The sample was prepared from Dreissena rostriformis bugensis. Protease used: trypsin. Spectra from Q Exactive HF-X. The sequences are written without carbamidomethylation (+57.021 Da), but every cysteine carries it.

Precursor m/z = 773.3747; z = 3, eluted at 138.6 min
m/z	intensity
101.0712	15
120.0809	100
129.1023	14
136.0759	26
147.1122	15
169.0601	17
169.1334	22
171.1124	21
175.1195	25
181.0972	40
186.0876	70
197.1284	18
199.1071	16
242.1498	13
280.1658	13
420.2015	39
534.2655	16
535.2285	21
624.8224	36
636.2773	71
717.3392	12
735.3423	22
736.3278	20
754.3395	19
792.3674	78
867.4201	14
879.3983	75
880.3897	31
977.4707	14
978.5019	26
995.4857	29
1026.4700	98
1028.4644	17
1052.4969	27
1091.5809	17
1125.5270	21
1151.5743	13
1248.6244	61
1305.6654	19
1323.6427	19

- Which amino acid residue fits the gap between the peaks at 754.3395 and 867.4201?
  gap=113.0806; residue=leucine or isoleucine (L/I); residue mass=113.0841

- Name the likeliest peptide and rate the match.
  LGSEGYFIQPTVFSGVTDNMR - confident

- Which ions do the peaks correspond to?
  101.07 is imm Q; 120.08 is imm F; 136.08 is imm Y; 171.11 is b2; 175.12 is y1; 181.10 is int. PT-H2O; 199.11 is int. PT; 242.15 is int. IQ; 420.20 is y3; 535.23 is y4; 636.28 is y5; 717.34 is y6-H2O; 735.34 is y6; 736.33 is b7-H2O; 754.34 is b7; 792.37 is y7; 867.42 is b8; 879.40 is y8; 977.47 is b9-H2O; 995.49 is b9; 1026.47 is y9; 1125.53 is y10; 1323.64 is y12

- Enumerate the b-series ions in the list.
  b2, b7, b8 and b9.

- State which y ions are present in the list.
  y1, y3, y4, y5, y6, y7, y8, y9, y10 and y12.

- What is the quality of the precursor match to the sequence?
  A theoretical m/z of 773.3756 puts the error at -1.1 ppm.